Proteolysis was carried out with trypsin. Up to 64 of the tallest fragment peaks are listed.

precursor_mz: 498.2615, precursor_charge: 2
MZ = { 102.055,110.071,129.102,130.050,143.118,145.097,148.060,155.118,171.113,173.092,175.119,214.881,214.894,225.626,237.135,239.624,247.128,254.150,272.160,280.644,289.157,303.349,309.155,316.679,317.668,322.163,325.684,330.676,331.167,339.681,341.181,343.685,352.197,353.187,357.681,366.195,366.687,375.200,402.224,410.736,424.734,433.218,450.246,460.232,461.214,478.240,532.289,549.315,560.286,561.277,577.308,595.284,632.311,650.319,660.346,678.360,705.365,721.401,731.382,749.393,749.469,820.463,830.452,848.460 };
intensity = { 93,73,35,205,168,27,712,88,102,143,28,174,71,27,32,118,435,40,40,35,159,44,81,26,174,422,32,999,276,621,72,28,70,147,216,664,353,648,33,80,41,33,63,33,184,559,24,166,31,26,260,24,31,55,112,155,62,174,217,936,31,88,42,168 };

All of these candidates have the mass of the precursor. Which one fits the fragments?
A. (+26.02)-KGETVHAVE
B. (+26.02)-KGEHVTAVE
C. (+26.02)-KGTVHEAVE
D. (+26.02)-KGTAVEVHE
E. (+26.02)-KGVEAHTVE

B, sequence (+26.02)-KGEHVTAVE.

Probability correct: 85%
Peaks accounted for:
102.055	imm. E
110.071	imm. H
130.050	y1-H2O
143.118	AV-CO internal
145.097	TA-CO internal
148.060	y1
155.118	b1
171.113	AV internal
173.092	TA internal
237.135	HV internal
239.624	b4 2+
247.128	y2
254.150	VTA-H2O internal
272.160	VTA internal
280.644	b5-NH3 2+
289.157	b5 2+
330.676	b6-H2O 2+
331.167	b6-NH3 2+
339.681	b6 2+
341.181	b3
366.195	b7-H2O 2+
366.687	b7-NH3 2+
375.200	b7 2+
424.734	b8 2+
450.246	a4
460.232	b4-H2O
461.214	b4-NH3
478.240	b4
549.315	a5
560.286	b5-NH3
577.308	b5
660.346	b6-H2O
678.360	b6
721.401	a7
731.382	b7-H2O
749.393	b7
820.463	a8
830.452	b8-H2O
848.460	b8